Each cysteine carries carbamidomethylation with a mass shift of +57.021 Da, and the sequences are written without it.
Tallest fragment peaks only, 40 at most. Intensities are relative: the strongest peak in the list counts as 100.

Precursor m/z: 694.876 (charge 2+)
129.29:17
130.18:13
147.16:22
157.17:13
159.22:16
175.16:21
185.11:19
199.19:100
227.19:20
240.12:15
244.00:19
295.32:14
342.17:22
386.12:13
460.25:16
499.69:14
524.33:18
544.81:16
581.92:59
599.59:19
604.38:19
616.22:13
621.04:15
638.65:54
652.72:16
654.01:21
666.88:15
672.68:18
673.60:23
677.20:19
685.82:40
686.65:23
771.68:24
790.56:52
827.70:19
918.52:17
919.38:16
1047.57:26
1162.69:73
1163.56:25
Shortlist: {"LIDEKWQESLK": "near certain"}
Modified residues: none
Explained intensity: 59%
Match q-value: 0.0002
Measured neutral mass: 1387.737 Da
Peaks accounted for: 147.16 y1, 159.22 imm(W), 199.19 a2, 227.19 b2, 342.17 b3, 524.33 y8^2, 581.92 y9^2, 599.59 b5, 604.38 y5, 638.65 y10^2, 685.82 p-18^2, 790.56 y6, 918.52 y7, 1047.57 y8, 1162.69 y9, 1163.56 y9+i

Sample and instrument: Sample species: Methylorubrum extorquens PA1. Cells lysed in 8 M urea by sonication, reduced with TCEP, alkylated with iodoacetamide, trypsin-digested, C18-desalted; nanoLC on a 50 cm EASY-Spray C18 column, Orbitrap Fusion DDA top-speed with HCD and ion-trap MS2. Cleaved with trypsin. Spectra were acquired by HCD fragmentation; the instrument was Orbitrap Fusion. Fragment masses are of low resolution, good to about 0.5 m/z.